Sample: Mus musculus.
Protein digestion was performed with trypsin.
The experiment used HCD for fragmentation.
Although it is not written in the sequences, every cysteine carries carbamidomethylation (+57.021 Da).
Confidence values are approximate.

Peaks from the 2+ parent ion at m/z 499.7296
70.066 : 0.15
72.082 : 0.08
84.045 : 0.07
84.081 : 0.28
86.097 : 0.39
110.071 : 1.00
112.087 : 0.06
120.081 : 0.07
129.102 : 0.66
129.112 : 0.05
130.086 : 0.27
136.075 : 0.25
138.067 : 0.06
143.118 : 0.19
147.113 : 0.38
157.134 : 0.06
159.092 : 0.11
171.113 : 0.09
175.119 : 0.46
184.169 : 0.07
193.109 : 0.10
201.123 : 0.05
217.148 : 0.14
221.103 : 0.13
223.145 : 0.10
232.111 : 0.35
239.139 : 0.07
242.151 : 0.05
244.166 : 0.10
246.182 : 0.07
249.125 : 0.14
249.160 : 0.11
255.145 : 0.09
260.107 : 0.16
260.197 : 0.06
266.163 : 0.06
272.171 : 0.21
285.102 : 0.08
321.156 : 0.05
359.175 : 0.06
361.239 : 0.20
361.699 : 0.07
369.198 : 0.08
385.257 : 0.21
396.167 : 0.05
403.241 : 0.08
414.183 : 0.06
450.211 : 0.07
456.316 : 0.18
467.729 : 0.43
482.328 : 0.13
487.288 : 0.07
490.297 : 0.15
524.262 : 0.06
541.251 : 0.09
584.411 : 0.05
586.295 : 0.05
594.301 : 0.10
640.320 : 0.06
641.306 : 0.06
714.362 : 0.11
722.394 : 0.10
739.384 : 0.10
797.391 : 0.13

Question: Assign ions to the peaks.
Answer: [(175.119, "y1"), (586.295, "y4"), (714.362, "y5"), (285.102, "b2"), (321.156, "y2-NH3"), (797.391, "y6-CH4SO"), (221.103, "b2-CH4SO"), (450.211, "b4-CH4SO"), (467.729, "parent-CH4SO^2"), (84.045, "Q-NH3 immonium"), (110.071, "H immonium"), (112.087, "R-NH3 immonium"), (120.081, "F immonium"), (129.112, "R immonium"), (136.075, "Y immonium")]

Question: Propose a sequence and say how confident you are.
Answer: HM[Oxidation]QTFYR
Est. probability: 95%
Not ruled out: nothing close

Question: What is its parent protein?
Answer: Lariat debranching enzyme (Dbr1, Q923B1), residues 60 to 66.

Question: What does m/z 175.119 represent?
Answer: m/z: 175.119 | Ion: y1 | Description: the last residue (R), charge 1+